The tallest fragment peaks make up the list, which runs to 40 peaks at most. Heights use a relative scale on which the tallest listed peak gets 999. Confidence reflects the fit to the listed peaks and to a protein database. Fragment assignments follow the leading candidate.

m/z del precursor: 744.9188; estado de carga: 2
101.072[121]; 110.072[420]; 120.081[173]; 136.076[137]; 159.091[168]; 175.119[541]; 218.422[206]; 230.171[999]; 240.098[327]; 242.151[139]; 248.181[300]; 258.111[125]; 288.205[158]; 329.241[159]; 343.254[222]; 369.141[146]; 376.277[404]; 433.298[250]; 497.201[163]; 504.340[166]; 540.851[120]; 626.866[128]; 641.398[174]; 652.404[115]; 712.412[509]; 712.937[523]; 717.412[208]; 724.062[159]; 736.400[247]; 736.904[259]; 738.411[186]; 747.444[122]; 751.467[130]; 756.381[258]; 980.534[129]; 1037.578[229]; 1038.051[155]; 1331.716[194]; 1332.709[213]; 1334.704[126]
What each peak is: 175.119 (y1), 736.400 (precursor-NH3²⁺), 101.072 (Q immonium), 110.072 (H immonium), 120.081 (F immonium), 230.171 (tag ion), 736.904 (precursor-NH3²⁺ isotope)
Assignment: (tmt)-NNQLLHFAFR - 0.60
Neutral mass: 1487.823 Da

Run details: The biological source of the sample is Rattus norvegicus. Conditions of this sample: material: adenohypophysis; multiplexed conditions: negative control and GnRH (gonadorelin) treated. Enzyme: trypsin. Instrument used: Q Exactive HF. Fragmentation used: HCD.